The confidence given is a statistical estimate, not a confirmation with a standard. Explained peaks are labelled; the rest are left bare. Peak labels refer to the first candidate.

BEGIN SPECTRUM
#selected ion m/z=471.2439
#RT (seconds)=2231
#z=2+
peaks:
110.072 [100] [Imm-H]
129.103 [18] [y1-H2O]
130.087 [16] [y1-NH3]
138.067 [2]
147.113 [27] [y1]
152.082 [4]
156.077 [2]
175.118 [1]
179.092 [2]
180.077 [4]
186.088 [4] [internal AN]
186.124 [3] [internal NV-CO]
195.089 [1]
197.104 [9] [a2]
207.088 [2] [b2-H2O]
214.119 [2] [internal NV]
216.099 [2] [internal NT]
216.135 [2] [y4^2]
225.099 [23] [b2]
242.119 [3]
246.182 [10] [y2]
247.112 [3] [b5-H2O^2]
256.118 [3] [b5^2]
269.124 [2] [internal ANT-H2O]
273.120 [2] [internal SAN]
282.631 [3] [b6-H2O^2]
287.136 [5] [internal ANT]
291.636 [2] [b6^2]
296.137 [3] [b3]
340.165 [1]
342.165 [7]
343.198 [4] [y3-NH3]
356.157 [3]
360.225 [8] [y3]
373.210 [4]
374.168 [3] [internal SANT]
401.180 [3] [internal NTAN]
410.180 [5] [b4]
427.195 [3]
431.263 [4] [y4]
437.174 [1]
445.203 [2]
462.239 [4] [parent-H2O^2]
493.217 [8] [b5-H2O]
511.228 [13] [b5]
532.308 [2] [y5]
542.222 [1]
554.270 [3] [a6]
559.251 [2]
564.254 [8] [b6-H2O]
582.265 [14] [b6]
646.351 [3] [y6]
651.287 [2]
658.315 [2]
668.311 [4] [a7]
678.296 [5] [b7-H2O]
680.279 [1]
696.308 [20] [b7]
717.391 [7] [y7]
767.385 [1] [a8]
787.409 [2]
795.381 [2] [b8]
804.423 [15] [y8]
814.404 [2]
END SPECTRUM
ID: HSANTANVK
Est. probability: 0.99
Modifications: none | Formula: C38H64N14O14 | Calculated monoisotopic mass: 940.4726 Da | Error: +0.6 ppm | Intensity explained: 87% | Order not fixed by the main ion series: none

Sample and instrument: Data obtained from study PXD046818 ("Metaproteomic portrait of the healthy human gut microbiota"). Conditions of this sample: organism: human gut metagenome; material: feces; clinical group: healthy. The enzyme used for digestion was trypsin. Acquisition: HCD on orbitrap.